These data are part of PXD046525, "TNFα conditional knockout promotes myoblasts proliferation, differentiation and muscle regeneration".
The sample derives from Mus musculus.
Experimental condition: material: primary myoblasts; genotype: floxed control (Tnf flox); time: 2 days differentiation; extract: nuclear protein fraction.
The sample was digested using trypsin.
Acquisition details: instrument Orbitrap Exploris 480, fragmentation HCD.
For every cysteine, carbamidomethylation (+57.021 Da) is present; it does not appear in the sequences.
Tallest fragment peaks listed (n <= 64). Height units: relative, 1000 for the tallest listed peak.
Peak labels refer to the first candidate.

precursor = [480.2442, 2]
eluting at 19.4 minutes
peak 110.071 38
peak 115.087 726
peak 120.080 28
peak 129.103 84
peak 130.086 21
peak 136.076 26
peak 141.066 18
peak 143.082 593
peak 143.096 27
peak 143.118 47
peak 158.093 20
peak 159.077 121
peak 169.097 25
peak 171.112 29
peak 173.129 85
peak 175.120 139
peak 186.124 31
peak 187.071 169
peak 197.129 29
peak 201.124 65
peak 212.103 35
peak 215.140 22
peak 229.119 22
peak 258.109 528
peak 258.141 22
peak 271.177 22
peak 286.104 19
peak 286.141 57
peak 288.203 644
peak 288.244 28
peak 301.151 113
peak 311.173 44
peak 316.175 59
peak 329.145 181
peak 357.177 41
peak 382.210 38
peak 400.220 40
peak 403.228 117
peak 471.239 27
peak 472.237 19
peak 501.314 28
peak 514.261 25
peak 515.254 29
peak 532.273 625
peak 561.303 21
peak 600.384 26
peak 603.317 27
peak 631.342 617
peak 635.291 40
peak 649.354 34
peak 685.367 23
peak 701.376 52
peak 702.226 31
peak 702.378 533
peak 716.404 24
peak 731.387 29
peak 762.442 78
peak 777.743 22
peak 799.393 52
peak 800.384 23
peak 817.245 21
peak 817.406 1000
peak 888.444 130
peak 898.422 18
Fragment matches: y1 +R (175.120), y2 +L (288.203), y3 +D (403.228), y4 +E (532.273), y5 +V (631.342), y5++ (316.175), y6 +A (702.378), y7 +D (817.406), y8 +A (888.444), b2 +AA (143.082), b3 +D (258.109), b4 +A (329.145), y1-NH3 (158.093), y2-NH3 (271.177), y4-H2O (514.261), y7-H2O (799.393), y7-NH3 (800.384), a2 (115.087), a4 (301.151), parent-H2O++ (471.239), internal AV-CO (143.118), internal AD-CO (159.077), internal AV (171.112), internal AD (187.071), internal VE-CO (201.124), internal VE (229.119), internal DAV (286.141), internal ADAV (357.177)
Possible peptides: {"AADAVEDLR": "firm, 99%"}
Modifications: none
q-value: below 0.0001
Protein match: Protein kinase C and casein kinase substrate in neurons protein 2 (Pacsin2, Q9WVE8)
Location: 276-284
Measured neutral mass: 958.474 Da
Residues whose order the peaks leave open: none